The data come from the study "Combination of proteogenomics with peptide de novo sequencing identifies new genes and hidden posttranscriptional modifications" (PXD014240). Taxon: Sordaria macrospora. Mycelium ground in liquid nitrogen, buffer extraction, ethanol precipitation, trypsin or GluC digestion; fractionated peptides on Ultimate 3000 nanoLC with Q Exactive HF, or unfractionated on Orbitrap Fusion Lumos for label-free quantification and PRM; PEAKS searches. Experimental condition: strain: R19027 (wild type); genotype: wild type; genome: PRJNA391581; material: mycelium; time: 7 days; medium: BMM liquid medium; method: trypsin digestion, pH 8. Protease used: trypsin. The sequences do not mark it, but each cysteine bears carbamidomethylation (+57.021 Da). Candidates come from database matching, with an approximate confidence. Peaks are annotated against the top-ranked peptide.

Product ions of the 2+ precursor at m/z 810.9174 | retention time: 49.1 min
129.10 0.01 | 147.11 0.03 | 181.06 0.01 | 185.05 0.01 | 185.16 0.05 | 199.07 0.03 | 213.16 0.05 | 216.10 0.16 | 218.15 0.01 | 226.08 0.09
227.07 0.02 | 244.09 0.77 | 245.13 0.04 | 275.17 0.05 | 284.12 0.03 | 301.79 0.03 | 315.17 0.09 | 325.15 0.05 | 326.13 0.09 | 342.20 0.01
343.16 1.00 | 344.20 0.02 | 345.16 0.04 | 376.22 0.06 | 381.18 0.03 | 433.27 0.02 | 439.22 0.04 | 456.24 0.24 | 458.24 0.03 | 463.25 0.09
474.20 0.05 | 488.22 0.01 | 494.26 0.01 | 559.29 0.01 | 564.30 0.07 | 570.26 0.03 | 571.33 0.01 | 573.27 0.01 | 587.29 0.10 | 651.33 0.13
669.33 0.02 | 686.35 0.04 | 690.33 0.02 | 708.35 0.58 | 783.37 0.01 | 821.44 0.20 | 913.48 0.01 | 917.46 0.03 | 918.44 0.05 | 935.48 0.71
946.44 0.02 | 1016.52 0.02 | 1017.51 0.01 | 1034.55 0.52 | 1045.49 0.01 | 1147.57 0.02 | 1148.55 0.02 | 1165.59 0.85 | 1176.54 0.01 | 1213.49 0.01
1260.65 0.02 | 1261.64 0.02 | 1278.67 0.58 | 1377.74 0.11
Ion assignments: 147.11 y1; 218.15 y2; 275.17 y3; 376.22 y4; 463.25 y5; 564.30 y6; 651.33 y7; 708.35 y8; 821.44 y9; 935.48 y10; 1034.55 y11; 1165.59 y12; 1278.67 y13; 1377.74 y14; 244.09 b2; 343.16 b3; 456.24 b4; 587.29 b5; 686.35 b6; 913.48 b8; 129.10 y1-18; 917.46 y10-18; 1147.57 y12-18; 1261.64 y13-17; 226.08 b2-18; 227.07 b2-17; 325.15 b3-18; 326.13 b3-17; 439.22 b4-17; 570.26 b5-17; 669.33 b6-17; 783.37 b7-17; 216.10 a2; 315.17 a3; 559.29 a5; 185.16 int(VI-28); 213.16 int(VI); 245.13 int(IM); 342.20 int(EVI); 344.20 int(VIM); 345.16 int(MVN); 458.24 int(IMVN)
Putative IDs:
* NEVIMVNIGSTSTGAK (99%)
Chemical formula: C67H117N19O25S; Bond coverage: 14 of 15; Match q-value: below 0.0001; Protein: Eukaryotic translation initiation factor 2 subunit gamma (SMACR_00630, A0A8S8ZV65); Residues: 442-457; Taxon: Sordaria macrospora; Residues the ladder does not order: N1-E2